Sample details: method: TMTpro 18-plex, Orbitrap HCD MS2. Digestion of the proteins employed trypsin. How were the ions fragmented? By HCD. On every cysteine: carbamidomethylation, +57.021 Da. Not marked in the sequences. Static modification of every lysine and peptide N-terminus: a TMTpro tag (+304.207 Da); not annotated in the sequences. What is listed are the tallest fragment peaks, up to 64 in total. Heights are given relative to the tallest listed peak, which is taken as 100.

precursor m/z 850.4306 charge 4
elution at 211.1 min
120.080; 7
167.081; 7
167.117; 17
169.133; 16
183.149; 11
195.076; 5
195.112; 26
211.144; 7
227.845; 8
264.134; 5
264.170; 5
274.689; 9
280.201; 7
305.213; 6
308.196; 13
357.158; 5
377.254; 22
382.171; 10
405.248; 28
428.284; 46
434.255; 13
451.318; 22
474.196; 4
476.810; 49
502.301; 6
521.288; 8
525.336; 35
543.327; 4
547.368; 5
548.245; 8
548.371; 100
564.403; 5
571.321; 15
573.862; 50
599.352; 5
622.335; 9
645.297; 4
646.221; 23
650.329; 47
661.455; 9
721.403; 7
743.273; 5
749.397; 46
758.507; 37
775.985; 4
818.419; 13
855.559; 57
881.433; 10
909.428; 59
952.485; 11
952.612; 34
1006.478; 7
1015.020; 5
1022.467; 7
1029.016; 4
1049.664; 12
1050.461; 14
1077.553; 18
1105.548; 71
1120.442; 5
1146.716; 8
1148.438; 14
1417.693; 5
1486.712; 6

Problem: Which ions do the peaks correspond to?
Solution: 167.117: internal PP-CO; 183.149: internal PL-CO; 195.112: internal PP; 211.144: internal PL; 274.689: y2^2; 305.213: whole tag; 308.196: internal PPL; 357.158: internal VCP; 405.248: internal PPPL; 428.284: y5^2; 434.255: b1; 451.318: y1; 476.810: y6^2; 502.301: internal PPPLP; 521.288: b2; 525.336: y7^2; 548.371: y2; 573.862: y8^2; 599.352: internal PPPLPP; 622.335: a3; 650.329: b3; 661.455: y3; 721.403: a4; 749.397: b4; 758.507: y4; 775.985: y12^2; 855.559: y5; 881.433: a5; 909.428: b5; 952.612: y6; 1006.478: b6; 1049.664: y7; 1077.553: a7; 1105.548: b7; 1146.716: y8; 1417.693: b10; 1486.712: b11-H3PO4

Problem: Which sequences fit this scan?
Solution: ESEVCPVPTNS(+79.97)PS(+79.97)PPPLPPPPPLPK
Estimated probability: 0.95

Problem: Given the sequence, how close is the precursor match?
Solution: The theoretical value, m/z 850.4306, yields a relative error of 0.0 ppm.